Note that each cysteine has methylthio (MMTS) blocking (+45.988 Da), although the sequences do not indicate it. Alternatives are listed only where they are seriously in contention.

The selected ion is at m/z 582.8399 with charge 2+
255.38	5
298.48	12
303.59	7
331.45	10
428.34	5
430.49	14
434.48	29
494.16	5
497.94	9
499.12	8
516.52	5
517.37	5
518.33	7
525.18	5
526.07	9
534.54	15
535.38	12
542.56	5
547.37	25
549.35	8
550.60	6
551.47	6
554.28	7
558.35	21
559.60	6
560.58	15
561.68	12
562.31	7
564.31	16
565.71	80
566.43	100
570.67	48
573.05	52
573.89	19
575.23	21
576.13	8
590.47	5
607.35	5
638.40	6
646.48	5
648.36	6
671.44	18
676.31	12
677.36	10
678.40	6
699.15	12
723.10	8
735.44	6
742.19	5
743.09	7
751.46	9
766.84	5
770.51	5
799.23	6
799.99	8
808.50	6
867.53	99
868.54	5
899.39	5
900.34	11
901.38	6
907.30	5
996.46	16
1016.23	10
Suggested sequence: APEPVLQVGVR
Estimated confidence: almost certain, 99%
Calculated mass: 1163.6663 Da | Error: -0.9 ppm | Bonds covered: 8 of 10 | Source protein: ZP domain-containing protein (BEMITA_LOCUS374, A0A9P0FZF8) | Position in protein: 160-170 | Stretches of unproven order: G9-R11
Fragment assignments: 867.53 y8+ | 434.48 y8++ | 547.37 y10++ | 558.35 y5+ | 671.44 y6+ | 996.46 y9+ | 430.49 y4+ | 331.45 y3+ | 735.44 b7+ | 868.54 y8+ 13C | 494.16 b5+ | 770.51 y7+ | 607.35 b6+

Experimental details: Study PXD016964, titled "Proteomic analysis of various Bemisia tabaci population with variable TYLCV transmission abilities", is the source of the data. Derived from Bemisia tabaci. The sample: material: whole adult insects; medium: cotton seedlings. The protease used was trypsin. The peptides were measured on LTQ Orbitrap Velos. The fragment scans are low resolution (about ±0.5 m/z).